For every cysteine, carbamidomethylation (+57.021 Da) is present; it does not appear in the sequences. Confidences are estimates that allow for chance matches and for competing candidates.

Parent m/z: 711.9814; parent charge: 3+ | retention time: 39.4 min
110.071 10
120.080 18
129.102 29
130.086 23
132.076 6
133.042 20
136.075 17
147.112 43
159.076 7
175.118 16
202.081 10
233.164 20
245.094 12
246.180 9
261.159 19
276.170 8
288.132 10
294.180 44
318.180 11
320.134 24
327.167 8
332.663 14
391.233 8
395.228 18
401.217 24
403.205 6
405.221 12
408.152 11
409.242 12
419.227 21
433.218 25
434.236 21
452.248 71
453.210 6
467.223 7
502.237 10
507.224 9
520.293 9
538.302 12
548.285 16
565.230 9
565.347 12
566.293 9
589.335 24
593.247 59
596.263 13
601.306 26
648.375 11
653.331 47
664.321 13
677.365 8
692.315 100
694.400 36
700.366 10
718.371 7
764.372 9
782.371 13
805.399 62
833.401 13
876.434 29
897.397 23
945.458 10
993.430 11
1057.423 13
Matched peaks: Imm-H = 110.071 | y1-H2O = 129.102 | y1-NH3 = 130.086 | Imm-C(cam) = 133.042 | Imm-Y = 136.075 | y1 = 147.112 | internal AS = 159.076 | internal SN = 202.081 | internal PM[Oxidation] = 245.094 | y2 = 246.180 | b3 = 320.134 | y5++ = 327.167 | y3-H2O = 391.233 | b7++ = 403.205 | a4 = 405.221 | y3 = 409.242 | b4 = 433.218 | internal PM[Oxidation]YV = 507.224 | y5-CH4SO = 589.335 | b5 = 593.247 | y5 = 653.331 | a6 = 664.321 | b6 = 692.315 | y6-CH4SO = 718.371 | y6 = 782.371 | b7 = 805.399 | y7-CH4SO = 833.401 | b8 = 876.434 | y7 = 897.397 | b9-H2O = 945.458 | y8-CH4SO = 993.430 | y8 = 1057.423
Candidate: [Gln->pyro-Glu]-QAHLCVLASNCDEPM[Oxidation]YVK
Match confidence: 0.99
Competing matches: -
Mods: cyclisation to pyroglutamate on the N-terminus and oxidation on M15; Elemental formula: C90H140N24O30S3; Precursor mass error: -4.9 ppm; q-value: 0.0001; Protein match: Small ribosomal subunit protein eS12 (RPS12, P25398); Stretches of unproven order: Q1-H3, S9-N10, P14-M15

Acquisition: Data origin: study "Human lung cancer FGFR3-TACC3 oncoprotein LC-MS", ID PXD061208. Source species: Homo sapiens. Sample details: strain: A549; material: cell lysate immunoprecipitate; genotype: FGFR3 overexpression; extract: anti-FLAG immunoprecipitation. Proteins were digested with trypsin. The peptide ions were fragmented by HCD; the mass spectrometer was Orbitrap Exploris 480.